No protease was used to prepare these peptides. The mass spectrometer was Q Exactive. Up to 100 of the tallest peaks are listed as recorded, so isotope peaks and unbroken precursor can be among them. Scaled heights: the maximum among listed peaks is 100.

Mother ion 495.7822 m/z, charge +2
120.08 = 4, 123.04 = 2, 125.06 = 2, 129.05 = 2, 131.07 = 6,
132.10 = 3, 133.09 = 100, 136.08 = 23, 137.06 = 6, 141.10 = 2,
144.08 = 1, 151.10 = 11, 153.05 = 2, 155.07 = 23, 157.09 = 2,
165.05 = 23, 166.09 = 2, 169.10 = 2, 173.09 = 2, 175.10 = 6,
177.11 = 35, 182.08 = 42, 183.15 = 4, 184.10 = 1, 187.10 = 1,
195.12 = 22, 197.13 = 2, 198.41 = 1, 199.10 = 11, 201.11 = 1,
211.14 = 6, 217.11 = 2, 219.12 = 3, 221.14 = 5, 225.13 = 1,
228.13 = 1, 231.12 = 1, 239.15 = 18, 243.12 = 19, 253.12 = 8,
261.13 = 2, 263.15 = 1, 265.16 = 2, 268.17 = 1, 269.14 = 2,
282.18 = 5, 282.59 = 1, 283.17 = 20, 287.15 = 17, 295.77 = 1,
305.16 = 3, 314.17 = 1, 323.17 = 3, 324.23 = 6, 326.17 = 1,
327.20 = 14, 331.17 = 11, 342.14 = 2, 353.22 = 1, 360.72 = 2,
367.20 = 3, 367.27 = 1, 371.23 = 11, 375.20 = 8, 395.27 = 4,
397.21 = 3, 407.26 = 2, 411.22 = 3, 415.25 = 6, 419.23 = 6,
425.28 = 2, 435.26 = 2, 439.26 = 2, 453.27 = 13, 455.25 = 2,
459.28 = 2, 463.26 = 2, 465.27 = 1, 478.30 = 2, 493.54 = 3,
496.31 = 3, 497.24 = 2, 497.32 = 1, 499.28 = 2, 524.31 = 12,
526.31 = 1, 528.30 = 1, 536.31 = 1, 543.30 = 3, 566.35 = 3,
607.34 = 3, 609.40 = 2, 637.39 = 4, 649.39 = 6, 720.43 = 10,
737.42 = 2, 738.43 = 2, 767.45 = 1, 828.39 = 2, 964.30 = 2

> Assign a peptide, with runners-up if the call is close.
{"APLLELTAY": "near certain, 99%"}

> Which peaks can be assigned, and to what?
182.08: y1
253.12: y2
169.10: b2
282.18: b3
395.27: b4
524.31: b5
637.39: b6
720.43: b7-H2O
141.10: a2
367.27: a4
496.31: a5
609.40: a6
136.08: immonium Y
497.32: a5 isotope

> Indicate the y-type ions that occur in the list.
y1 and y2.